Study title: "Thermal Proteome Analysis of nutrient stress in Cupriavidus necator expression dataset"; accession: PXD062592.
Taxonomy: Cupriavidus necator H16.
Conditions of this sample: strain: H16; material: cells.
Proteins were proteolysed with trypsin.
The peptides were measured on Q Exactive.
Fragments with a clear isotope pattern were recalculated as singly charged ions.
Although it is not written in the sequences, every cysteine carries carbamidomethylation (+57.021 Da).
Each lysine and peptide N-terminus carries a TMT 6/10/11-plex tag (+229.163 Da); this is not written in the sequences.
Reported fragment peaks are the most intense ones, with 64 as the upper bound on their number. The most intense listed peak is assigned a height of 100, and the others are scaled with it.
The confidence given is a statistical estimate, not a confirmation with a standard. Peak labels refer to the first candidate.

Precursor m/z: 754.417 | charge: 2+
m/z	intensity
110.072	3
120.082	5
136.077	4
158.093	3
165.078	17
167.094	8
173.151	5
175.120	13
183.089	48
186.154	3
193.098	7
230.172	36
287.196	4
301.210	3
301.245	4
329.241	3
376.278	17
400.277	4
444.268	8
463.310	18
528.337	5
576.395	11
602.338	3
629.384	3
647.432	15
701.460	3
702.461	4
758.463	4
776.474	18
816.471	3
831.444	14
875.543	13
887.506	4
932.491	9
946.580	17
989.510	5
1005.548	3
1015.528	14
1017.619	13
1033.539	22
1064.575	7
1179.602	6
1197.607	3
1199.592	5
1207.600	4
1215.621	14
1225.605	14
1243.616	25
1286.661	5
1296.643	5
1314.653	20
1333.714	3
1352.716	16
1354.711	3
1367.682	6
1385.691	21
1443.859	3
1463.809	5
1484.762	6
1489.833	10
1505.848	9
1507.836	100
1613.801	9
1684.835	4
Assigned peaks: 175.120 = y1, 1064.575 = y10, 1179.602 = y11, 329.241 = b1, 444.268 = b2, 602.338 = b4, 816.471 = b6, 887.506 = b7, 158.093 = y1-NH3, 301.245 = a1, 1507.836 = parent, 120.082 = imm F, 230.172 = cleaved tag
Candidates:
1. VDASLTAPTTFR	very likely, 90%
Modified residues: only the fixed ones
Formula: C64[13C]4H111N16[15N]O21
Theoretical neutral mass: 1506.8245 Da
Intensity explained: 28%
Bonds covered: 6 of 11
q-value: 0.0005
Source protein: DGQHR domain-containing protein (H16_A3233, Q0K6R3)
Position in protein: 267-278
Species: Cupriavidus necator
Measured neutral mass: 1506.819 Da